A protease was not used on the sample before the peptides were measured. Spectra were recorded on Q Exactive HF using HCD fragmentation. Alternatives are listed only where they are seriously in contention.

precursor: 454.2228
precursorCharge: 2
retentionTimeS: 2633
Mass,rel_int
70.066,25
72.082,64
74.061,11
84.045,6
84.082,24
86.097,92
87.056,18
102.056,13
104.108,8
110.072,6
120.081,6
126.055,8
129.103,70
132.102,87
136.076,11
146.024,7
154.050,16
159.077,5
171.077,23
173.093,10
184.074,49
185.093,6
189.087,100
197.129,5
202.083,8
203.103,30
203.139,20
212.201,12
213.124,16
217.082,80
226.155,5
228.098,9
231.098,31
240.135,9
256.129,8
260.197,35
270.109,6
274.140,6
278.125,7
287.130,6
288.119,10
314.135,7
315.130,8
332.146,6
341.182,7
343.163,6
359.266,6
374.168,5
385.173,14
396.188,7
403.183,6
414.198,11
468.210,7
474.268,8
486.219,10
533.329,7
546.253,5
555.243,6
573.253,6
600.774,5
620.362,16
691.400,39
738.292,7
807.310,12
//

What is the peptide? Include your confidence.
TETATSNAL
Match confidence: 99%
Alternative assignments: nothing close

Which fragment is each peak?
132.102 is y1 +L; 203.139 is y2 +A; 231.098 is b2 +TE; 332.146 is b3 +T; 403.183 is b4 +A; 314.135 is b3-H2O; 385.173 is b4-H2O; 486.219 is b5-H2O; 573.253 is b6-H2O; 74.061 is a1; 203.103 is a2; 256.129 is internal-TAT-H2O; 274.140 is internal-TAT; 374.168 is internal-ATSN; 84.045 is Imm-E-H2O; 86.097 is Imm-L/I; 87.056 is Imm-N; 102.056 is Imm-E

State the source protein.
Probable helicase with zinc finger domain (HELZ, P42694), residues 142 to 150.

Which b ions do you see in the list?
b2, b3 and b4.